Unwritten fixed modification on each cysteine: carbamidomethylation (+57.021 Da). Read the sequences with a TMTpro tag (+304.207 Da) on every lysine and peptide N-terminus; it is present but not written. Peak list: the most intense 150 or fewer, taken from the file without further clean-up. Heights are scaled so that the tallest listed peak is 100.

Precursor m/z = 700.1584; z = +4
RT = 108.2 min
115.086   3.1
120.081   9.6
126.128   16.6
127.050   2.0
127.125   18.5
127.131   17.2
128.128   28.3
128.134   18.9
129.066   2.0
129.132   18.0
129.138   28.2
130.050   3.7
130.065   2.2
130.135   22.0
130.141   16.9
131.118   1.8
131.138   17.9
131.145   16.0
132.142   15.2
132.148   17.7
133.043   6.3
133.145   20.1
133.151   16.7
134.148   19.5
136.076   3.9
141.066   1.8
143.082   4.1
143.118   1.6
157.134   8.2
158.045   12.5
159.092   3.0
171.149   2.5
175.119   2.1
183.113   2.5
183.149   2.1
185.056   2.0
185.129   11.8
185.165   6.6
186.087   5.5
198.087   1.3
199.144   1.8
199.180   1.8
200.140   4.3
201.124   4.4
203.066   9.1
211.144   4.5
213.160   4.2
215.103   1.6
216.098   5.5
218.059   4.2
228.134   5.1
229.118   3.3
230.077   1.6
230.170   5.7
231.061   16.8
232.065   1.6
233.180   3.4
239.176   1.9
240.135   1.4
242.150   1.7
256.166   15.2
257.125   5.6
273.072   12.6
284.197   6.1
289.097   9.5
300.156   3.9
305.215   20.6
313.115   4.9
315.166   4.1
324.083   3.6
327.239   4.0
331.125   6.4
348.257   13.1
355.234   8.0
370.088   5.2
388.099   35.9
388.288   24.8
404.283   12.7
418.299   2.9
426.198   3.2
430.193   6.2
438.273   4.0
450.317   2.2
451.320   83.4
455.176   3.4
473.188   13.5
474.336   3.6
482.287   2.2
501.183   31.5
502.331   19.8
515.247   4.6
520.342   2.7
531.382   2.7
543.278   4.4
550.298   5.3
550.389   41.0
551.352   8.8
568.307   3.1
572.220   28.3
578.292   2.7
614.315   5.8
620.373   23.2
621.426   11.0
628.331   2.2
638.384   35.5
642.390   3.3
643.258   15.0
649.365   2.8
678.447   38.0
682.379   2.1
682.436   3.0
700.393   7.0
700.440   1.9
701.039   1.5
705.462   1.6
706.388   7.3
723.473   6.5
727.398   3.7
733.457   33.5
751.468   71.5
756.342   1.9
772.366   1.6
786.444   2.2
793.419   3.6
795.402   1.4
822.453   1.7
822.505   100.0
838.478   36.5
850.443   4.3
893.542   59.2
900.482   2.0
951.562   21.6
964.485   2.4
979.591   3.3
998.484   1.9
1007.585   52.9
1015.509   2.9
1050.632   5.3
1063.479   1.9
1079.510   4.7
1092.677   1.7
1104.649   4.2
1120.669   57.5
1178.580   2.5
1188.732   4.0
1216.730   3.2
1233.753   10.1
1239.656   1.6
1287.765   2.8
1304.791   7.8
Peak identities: 451.320 -> y1 +K, 550.389 -> y2 +V, 621.426 -> y3 +A, 678.447 -> y4 +G, 838.478 -> y5 +C, 951.562 -> y6 +L, 1050.632 -> y7 +V, 404.283 -> b1 +V, 551.352 -> b2 +F, 638.384 -> b3 +S, 751.468 -> b4 +L, 822.505 -> b5 +A, 893.542 -> b6 +A, 1007.585 -> b7 +N, 1120.669 -> b8 +L, 1233.753 -> b9 +I, 1304.791 -> b10 +A, 620.373 -> b3-H2O, 733.457 -> b4-H2O, 1216.730 -> b9-NH3, 1287.765 -> b10-NH3, 723.473 -> a4, 979.591 -> a7, 1092.677 -> a8, 115.086 -> AA-CO internal, 129.066 -> GA internal, 143.082 -> AA internal, 157.134 -> LA-CO internal, 183.113 -> SL-H2O internal, 185.056 -> DS-H2O internal, 185.129 -> LA internal, 185.165 -> VL-CO internal, 186.087 -> AN internal, 198.087 -> SQ-H2O internal, 200.140 -> NL-CO internal, 201.124 -> SL internal, 203.066 -> DS internal, 213.160 -> VL internal, 216.098 -> SQ internal, 218.059 -> CG internal, 228.134 -> NL internal, 229.118 -> ID internal, 256.166 -> LAA internal, 257.125 -> AAN internal, 289.097 -> CGA internal, 300.156 -> AID internal, 313.115 -> DSQ-H2O internal, 315.166 -> SQV internal, 331.125 -> DSQ internal, 430.193 -> DSQV internal, 120.081 -> Imm-F, 133.043 -> Imm-C(cam), 305.215 -> intact tag, 126.128 -> reporter, 127.125 -> reporter, 127.131 -> reporter, 128.128 -> reporter, 128.134 -> reporter, 129.132 -> reporter, 129.138 -> reporter, 130.135 -> reporter, 130.141 -> reporter, 131.138 -> reporter, 131.145 -> reporter, 132.142 -> reporter, 132.148 -> reporter, 133.145 -> reporter, 133.151 -> reporter, 134.148 -> reporter
Candidates, best first: {"VFSLAANLIAIDSQVLCGAVK": "99%"}
PTMs: only the fixed ones
Chemical formula: C114[13C]14H215N27[15N]4O35S
Calculated monoisotopic mass: 2796.6069 Da
Error: -0.8 ppm
Protein: Complement C3 (C3, A6KQR3)
Location: 1085-1105
Species: Rattus norvegicus
Observed mass: 2796.604 Da
Order not shown by the fragments: I11-Q14

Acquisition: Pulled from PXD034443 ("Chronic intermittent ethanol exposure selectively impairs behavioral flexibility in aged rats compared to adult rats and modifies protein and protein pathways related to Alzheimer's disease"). The sample was obtained from Rattus norvegicus. Enzymatic digestion was performed using trypsin. MS used: Q Exactive HF.